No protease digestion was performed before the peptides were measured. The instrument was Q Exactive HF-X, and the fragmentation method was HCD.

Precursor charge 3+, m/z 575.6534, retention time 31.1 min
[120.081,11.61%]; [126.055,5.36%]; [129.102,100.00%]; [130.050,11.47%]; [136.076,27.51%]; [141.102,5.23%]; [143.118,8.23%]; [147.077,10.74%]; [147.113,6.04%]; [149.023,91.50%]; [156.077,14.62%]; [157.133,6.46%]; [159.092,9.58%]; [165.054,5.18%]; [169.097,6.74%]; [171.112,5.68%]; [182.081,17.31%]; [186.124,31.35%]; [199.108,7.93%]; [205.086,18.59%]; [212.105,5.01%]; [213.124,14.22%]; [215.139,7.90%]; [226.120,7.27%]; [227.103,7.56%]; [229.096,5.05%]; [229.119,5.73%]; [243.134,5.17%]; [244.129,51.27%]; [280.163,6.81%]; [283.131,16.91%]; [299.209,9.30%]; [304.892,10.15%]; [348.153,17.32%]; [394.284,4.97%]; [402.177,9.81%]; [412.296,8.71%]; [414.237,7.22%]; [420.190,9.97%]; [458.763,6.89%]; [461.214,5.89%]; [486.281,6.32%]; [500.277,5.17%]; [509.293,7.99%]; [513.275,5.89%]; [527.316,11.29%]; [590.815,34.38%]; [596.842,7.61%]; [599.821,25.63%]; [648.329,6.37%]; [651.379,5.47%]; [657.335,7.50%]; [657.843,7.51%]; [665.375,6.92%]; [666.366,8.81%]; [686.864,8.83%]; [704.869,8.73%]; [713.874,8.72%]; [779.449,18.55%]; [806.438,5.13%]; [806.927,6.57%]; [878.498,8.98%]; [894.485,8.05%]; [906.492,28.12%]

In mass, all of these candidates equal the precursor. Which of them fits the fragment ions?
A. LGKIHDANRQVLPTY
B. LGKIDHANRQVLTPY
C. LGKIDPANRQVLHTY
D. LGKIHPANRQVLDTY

Selected: C, LGKIDPANRQVLHTY.

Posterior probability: 99%
Explained peaks:
590.815 y(10)-H2O^2
136.076 Y immonium
599.821 y(10)^2
182.081 y(1)
283.131 y(2)
527.316 b(5)
420.190 y(3)
402.177 y(3)-H2O
299.209 b(3)
666.366 int(PANRQV)
704.869 y(12)-H2O^2
713.874 y(12)^2
412.296 b(4)
143.118 a(2)
596.842 b(11)^2
657.843 y(11)^2 M+1
657.335 y(11)^2
414.237 int(GKID)
648.329 y(11)-H2O^2
171.112 b(2)
141.102 b(3)-H2O^2
806.438 y(14)^2
394.284 b(4)-H2O